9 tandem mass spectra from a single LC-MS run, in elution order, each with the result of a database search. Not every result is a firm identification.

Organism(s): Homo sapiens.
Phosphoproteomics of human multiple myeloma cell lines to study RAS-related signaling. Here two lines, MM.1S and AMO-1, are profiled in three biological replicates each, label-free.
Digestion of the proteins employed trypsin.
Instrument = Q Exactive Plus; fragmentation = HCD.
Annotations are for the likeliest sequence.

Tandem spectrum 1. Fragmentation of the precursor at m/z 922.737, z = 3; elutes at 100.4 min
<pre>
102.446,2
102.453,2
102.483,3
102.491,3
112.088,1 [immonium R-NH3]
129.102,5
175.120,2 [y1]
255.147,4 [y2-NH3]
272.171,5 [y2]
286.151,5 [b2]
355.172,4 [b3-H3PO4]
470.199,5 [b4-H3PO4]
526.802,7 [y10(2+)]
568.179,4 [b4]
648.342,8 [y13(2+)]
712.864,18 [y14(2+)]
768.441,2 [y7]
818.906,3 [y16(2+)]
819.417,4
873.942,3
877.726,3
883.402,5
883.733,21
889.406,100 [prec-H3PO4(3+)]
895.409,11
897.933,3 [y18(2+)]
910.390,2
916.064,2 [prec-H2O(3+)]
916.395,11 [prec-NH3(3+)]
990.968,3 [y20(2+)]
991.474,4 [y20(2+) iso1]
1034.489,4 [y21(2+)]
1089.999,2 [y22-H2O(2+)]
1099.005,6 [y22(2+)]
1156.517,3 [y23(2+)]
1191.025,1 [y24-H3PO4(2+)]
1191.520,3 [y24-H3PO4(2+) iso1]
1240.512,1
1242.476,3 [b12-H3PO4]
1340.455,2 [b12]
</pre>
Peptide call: RES[Phospho]DESGESAPDEGGEGARAPQSIPR isolated at M+2 (99%)
Monoisotopic mass: 2763.1733 Da
Matched intensity: 77%
Backbone bonds with an ion: 13 of 25
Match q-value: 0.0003
Order not fixed by the main ion series: R1-E2, G7-E8, S9-A10, P11-D12, G14-E16, G17-R19, A20-I24

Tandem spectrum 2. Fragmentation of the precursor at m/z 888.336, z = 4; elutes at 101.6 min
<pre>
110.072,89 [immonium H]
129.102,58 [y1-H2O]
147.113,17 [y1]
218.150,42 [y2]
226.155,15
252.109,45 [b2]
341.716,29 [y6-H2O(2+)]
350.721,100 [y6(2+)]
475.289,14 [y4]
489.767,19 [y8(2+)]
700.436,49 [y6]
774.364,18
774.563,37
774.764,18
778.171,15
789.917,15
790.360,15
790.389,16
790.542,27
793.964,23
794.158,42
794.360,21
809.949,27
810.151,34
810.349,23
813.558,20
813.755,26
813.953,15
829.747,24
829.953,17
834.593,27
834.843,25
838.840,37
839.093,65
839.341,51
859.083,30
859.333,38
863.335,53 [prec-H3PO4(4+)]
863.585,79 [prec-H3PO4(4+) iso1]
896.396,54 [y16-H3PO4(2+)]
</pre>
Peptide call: HNQGDS[Phospho]DDDVEETHPMDGNDS[Phospho]DYDPKKEAK isolated at M+2 (50%)

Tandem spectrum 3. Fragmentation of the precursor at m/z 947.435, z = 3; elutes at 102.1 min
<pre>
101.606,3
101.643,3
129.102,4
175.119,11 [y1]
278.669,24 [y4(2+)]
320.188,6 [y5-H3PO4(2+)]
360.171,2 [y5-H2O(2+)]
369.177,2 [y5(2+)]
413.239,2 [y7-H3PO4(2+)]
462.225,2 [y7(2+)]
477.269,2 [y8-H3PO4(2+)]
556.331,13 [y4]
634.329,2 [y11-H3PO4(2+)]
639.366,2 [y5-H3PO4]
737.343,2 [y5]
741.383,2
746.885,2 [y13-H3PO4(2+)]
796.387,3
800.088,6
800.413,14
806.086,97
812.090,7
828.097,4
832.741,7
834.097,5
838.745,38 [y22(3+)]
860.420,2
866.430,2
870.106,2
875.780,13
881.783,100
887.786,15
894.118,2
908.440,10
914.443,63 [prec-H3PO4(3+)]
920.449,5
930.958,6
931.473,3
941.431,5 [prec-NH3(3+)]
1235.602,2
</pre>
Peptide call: SGT[Phospho]PPRQGSITSPQANEQSVT[Phospho]PQRR isolated at M+1 (40%) / S[Phospho]GTPPRQGSITSPQANEQSVT[Phospho]PQRR isolated at M+1 (30%) / SGTPPRQGSITS[Phospho]PQANEQSVT[Phospho]PQRR isolated at M+1 (10%) / SGTPPRQGS[Phospho]ITSPQANEQSVT[Phospho]PQRR isolated at M+1 (5%)
Positional isomers that this scan does not fully resolve.

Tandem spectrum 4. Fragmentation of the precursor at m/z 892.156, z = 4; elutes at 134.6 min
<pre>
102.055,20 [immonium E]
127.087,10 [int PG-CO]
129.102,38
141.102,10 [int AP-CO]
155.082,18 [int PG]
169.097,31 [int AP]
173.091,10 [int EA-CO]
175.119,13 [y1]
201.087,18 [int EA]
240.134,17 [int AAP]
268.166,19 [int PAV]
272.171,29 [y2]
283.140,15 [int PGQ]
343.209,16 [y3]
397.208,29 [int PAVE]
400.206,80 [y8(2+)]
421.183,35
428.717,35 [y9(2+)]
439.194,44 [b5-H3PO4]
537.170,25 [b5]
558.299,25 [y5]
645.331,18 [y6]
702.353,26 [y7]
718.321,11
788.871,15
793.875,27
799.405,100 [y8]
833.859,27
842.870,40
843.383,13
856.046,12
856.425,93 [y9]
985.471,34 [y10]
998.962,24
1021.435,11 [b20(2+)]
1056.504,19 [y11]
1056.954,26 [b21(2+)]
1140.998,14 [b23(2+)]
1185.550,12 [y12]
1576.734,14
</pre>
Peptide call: SS[Phospho]PGQPEAGPEGAQERPSQAAPAVEAEGPGSSQAPR isolated at M+1 (80%) / S[Phospho]SPGQPEAGPEGAQERPSQAAPAVEAEGPGSSQAPR isolated at M+1 (10%)
Positional isomers that this scan does not fully resolve.

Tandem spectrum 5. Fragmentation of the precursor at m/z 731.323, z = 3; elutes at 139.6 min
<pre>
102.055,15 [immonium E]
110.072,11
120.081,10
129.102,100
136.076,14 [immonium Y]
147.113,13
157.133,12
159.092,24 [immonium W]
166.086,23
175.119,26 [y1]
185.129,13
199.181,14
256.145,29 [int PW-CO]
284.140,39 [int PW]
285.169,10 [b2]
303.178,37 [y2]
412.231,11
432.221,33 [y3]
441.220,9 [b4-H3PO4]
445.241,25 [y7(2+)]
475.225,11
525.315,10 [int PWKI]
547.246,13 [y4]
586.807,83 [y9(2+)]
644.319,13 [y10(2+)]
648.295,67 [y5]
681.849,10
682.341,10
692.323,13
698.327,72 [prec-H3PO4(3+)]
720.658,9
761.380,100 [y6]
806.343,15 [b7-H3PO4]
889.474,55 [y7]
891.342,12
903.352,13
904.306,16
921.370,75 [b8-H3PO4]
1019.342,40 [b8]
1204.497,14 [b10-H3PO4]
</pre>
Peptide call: RQSS[Phospho]SYDDPWKITDEQR isolated at M+1 (40%) / RQS[Phospho]SSYDDPWKITDEQR isolated at M+1 (30%) / RQSSS[Phospho]YDDPWKITDEQR isolated at M+1 (25%)
Positional isomers that this scan does not fully resolve.

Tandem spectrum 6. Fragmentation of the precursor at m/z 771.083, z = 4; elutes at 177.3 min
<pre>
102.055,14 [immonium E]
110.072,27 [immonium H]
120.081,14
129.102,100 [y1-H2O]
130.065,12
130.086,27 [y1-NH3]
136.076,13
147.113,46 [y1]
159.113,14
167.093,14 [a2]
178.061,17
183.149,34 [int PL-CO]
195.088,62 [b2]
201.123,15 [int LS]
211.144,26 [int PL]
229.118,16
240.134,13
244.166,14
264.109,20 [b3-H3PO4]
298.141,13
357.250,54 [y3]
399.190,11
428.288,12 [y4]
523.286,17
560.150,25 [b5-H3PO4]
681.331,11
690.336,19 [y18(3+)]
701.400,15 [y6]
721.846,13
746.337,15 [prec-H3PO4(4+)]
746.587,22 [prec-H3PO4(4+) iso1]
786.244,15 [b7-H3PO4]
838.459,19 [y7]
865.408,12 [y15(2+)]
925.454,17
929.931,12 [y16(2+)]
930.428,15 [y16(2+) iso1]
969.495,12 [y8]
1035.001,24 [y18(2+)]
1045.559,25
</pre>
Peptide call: GHS[Phospho]ES[Phospho]PEKPLEGNTC[Carbamidomethyl]LSQMHSWAPLK isolated at M+1 (99%)
Monoisotopic mass: 3079.2970 Da
Matched intensity: 75%
Backbone bonds with an ion: 10 of 25
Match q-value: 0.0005
Order not fixed by the main ion series: G1-H2, S3-K8, P9-L10, G12-Q18, S21-W22, P24-L25

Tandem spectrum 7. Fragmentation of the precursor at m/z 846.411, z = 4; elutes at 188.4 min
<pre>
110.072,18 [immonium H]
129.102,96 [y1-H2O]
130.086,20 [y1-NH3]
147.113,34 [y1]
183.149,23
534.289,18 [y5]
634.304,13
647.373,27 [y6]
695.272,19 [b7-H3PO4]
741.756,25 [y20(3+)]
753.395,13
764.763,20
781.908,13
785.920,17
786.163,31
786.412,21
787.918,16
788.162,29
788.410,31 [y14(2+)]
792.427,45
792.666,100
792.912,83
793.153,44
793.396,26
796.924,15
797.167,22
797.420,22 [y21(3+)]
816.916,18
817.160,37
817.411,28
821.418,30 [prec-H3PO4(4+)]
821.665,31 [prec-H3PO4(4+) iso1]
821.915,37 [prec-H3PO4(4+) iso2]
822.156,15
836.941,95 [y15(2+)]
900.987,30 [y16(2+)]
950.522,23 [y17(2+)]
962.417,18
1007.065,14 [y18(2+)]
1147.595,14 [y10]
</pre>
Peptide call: TGS[Phospho]DHTNPTS[Phospho]PLLVKPSDLLEENKINSSVK isolated at M+2 (25%) / T[Phospho]GSDHTNPTS[Phospho]PLLVKPSDLLEENKINSSVK isolated at M+2 (25%) / TGSDHT[Phospho]NPTS[Phospho]PLLVKPSDLLEENKINSSVK isolated at M+2 (20%) / TGSDHTNPT[Phospho]S[Phospho]PLLVKPSDLLEENKINSSVK isolated at M+2 (5%)
Positional isomers that this scan does not fully resolve.

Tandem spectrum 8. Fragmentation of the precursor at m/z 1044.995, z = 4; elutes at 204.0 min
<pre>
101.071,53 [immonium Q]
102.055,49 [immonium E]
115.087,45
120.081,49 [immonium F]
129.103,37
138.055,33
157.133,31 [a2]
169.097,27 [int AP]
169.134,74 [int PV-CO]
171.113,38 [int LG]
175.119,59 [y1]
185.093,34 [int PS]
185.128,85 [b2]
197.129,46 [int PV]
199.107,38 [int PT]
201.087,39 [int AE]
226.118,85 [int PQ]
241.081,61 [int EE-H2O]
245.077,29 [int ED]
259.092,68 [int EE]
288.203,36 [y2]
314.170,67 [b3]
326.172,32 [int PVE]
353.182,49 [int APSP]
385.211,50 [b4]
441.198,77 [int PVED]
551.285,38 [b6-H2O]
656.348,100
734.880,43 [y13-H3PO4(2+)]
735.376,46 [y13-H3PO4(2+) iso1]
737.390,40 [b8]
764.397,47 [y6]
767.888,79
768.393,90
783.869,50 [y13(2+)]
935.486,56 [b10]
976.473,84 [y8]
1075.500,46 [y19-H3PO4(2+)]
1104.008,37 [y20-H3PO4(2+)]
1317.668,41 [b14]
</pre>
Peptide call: LAEAPSPAPTPSPTPVEDLGPQTSTS[Phospho]PGRLS[Phospho]PDFAEELR isolated at M+2 (45%) / LAEAPSPAPTPSPTPVEDLGPQTS[Phospho]TSPGRLS[Phospho]PDFAEELR isolated at M+2 (25%) / LAEAPSPAPTPSPTPVEDLGPQT[Phospho]STSPGRLS[Phospho]PDFAEELR isolated at M+2 (15%) / LAEAPSPAPTPSPTPVEDLGPQTST[Phospho]SPGRLS[Phospho]PDFAEELR isolated at M+2 (5%)
Positional isomers that this scan does not fully resolve.

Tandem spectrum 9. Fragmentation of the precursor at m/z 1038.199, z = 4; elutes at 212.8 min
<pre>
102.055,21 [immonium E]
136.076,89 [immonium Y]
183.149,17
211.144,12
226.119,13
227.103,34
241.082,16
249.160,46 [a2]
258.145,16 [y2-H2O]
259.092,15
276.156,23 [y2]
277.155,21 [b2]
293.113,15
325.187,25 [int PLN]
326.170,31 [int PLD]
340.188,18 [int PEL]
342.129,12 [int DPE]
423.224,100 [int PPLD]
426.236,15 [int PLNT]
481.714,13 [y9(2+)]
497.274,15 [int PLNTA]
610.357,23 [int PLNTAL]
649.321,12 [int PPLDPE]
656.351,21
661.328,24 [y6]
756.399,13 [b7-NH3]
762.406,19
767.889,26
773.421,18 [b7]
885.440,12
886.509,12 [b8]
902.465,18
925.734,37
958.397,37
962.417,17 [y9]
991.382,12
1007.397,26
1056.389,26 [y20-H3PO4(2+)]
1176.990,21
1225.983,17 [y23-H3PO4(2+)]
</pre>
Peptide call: YLPLNTALYEPPLDPELPALDS[Phospho]DGDS[Phospho]DDGEDGRGDEK isolated at M+1 (60%)